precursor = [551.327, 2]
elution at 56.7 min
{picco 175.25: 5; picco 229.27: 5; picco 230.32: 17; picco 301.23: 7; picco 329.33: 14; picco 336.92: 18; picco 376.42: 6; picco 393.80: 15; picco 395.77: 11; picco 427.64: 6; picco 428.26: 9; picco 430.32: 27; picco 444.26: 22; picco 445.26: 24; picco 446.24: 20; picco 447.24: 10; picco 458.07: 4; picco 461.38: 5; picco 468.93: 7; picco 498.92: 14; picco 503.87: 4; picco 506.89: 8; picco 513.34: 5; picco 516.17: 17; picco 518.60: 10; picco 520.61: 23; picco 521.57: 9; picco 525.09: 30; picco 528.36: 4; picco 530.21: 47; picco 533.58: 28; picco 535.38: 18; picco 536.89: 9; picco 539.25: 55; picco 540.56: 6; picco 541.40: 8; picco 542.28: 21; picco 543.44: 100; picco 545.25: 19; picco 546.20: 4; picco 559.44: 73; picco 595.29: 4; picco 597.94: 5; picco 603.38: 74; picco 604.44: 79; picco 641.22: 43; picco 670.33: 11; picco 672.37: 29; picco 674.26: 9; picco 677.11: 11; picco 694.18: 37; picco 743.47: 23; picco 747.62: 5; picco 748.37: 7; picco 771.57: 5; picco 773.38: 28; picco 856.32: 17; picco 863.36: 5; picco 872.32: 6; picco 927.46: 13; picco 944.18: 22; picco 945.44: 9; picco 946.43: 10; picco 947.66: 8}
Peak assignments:
m/z 175.25: y1
m/z 430.32: y4
m/z 559.44: y5
m/z 674.26: y6
m/z 773.38: y7
m/z 329.33: b1
m/z 428.26: b2
m/z 543.44: b3
m/z 672.37: b4
m/z 743.47: b5
m/z 927.46: b7
m/z 229.27: y2-NH3
m/z 541.40: y5-H2O
m/z 301.23: a1
Potential peptides: {"[TMT6plex]-VVDEALAR": "99%"}
Modified residues: a TMT 6/10/11-plex tag on the N-terminus | Elemental formula: C45[13C]4H85N12[15N]O15 | Calculated monoisotopic mass: 1100.6393 Da | Backbone bonds with an ion: 6 of 7 | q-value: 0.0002

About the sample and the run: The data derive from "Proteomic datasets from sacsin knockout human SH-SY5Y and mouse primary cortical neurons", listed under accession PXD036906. The biological source of the sample is Mus musculus. Peptides were produced with trypsin as the protease. Fragmented by CID. Fragment masses are of low resolution, good to about 0.5 m/z.